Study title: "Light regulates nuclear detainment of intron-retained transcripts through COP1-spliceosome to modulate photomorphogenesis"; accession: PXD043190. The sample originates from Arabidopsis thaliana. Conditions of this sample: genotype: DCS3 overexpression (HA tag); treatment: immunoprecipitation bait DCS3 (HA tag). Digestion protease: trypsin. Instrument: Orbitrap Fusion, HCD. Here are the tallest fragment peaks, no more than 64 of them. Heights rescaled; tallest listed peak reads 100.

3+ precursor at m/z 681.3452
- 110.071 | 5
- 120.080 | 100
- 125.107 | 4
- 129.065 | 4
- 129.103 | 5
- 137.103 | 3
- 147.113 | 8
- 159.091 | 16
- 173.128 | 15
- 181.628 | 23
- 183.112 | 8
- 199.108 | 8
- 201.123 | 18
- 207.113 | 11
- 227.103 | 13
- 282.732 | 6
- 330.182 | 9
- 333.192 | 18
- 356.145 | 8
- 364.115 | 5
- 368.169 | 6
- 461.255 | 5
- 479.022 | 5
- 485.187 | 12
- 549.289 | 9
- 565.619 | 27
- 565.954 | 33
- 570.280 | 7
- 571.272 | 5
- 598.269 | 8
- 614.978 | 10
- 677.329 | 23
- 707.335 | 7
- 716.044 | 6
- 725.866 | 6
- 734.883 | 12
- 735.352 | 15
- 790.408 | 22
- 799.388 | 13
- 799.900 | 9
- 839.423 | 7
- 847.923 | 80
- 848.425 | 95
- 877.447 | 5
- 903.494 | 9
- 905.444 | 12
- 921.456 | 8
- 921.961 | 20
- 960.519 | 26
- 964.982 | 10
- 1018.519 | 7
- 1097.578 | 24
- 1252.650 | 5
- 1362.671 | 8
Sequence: LSFPEEELHGLISEQWK (almost certain, 99%)
PTMs: none
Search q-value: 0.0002
Neutral mass: 2041.014 Da
Fragment assignments: 110.071 is imm(H); 120.080 is imm(F); 129.103 is y1-H2O+; 147.113 is y1+; 159.091 is imm(W); 173.128 is a2+; 183.112 is b2-H2O+; 199.108 is PE-CO internal; 201.123 is b2+; 227.103 is PE internal; 330.182 is b3-H2O+; 333.192 is y2+; 356.145 is PEE internal; 461.255 is y3+; 485.187 is PEEE internal; 549.289 is y9++; 565.619 is y14+++; 565.954 is y14+++ isotope; 570.280 is b10++; 598.269 is PEEEL internal; 677.329 is y5+; 725.866 is y12-H2O++; 734.883 is y12++; 790.408 is y6+; 799.388 is y13++; 839.423 is y14-NH3++; 847.923 is y14++; 848.425 is y14++ isotope; 903.494 is y7+; 921.456 is y15++; 960.519 is y8+; 964.982 is y16++; 1097.578 is y9+